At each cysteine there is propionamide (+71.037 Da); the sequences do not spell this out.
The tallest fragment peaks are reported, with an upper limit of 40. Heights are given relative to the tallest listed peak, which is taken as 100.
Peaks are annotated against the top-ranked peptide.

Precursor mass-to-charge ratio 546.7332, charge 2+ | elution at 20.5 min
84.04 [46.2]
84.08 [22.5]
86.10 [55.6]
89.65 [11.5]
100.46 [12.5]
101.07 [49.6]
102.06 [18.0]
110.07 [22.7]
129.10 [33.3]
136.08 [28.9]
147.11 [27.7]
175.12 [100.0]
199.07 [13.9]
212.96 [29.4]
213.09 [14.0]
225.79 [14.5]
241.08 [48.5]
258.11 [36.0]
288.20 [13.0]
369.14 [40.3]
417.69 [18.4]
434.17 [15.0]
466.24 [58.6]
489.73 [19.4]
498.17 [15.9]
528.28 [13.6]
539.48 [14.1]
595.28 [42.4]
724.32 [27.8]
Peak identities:
y1 +R 175.12
y3 +YQ 466.24
y4 +E 595.28
y5 +E 724.32
b2 +[Gln->pyro-Glu]-QE 241.08
b3 +Q 369.14
y6-H2O^2 417.69
a1 84.04
a2 213.09
int EQ 258.11
immonium Q 101.07
immonium E 102.06
immonium Y 136.08
Match: [Gln->pyro-Glu]-QEQEEYQR (secure, 99%)
Mods: cyclisation to pyroglutamate on the N-terminus; Formula: C45H65N13O19; Precursor mass error: -0.1 ppm; Bond coverage: 5 of 7; Organism: Bos taurus; Measured neutral mass: 1091.452 Da

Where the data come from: Derived from Bos taurus. Sample conditions: strain: German Holstein; material: kidney cortex and medulla; medium: total mixed ration, 15% crude protein. The protease here was trypsin. Which instrument? Q Exactive HF.